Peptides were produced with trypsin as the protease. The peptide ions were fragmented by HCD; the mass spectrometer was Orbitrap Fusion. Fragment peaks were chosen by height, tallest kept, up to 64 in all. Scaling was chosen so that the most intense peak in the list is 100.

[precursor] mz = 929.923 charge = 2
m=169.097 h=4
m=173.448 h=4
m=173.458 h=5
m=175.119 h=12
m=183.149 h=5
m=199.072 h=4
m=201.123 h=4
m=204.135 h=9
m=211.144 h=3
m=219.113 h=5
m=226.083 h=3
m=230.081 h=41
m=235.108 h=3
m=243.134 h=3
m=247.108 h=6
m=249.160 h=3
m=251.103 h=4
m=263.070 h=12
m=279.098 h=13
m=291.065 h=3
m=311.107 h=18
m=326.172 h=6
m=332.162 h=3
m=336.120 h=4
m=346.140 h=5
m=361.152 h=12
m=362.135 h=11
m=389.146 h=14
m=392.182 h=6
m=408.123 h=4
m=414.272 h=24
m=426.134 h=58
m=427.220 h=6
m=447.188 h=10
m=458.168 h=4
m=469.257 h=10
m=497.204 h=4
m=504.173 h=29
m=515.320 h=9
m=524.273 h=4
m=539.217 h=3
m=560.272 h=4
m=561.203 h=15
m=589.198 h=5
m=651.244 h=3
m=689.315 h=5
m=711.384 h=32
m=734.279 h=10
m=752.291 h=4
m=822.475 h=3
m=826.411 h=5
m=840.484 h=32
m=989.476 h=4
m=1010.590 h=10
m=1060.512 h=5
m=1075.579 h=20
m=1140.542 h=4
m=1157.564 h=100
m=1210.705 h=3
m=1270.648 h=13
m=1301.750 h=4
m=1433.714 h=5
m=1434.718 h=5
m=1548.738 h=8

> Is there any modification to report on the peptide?
Yes, this peptide carries oxidation on M2.

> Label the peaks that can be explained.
{"169.10": "int. PA", "175.12": "y1", "183.15": "int. LP-CO", "211.14": "int. LP", "235.11": "int. AY", "243.13": "int. LE", "247.11": "b2-CH4SO", "251.10": "int. DY-CO", "263.07": "int. M[Oxidation]D", "279.10": "int. DY", "311.11": "b2", "332.16": "int. PAY", "362.14": "b3-CH4SO", "392.18": "int. DYL", "408.12": "b3-H2O", "426.13": "b3", "447.19": "int. PAYD", "469.26": "y3", "539.22": "int. M[Oxidation]DYL", "560.27": "int. PAYDL", "561.20": "a4", "589.20": "b4", "689.32": "int. PAYDLE", "711.38": "y5", "826.41": "y6", "989.48": "y7", "1060.51": "y8", "1140.54": "y9-NH3", "1157.56": "y9", "1270.65": "y10", "1433.71": "y11", "1434.72": "y11 iso1", "1548.74": "y12"}

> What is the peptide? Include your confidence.
YM[Oxidation]DYLPAYDLEFFR
Confidence: 0.99
Next best: none

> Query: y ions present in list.
y1, y3, y5, y6, y7, y8, y9, y10, y11 and y12.

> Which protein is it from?
Glutaconyl-CoA decarboxylase subunit alpha (gcdA, D5RC23), residues 280 to 293.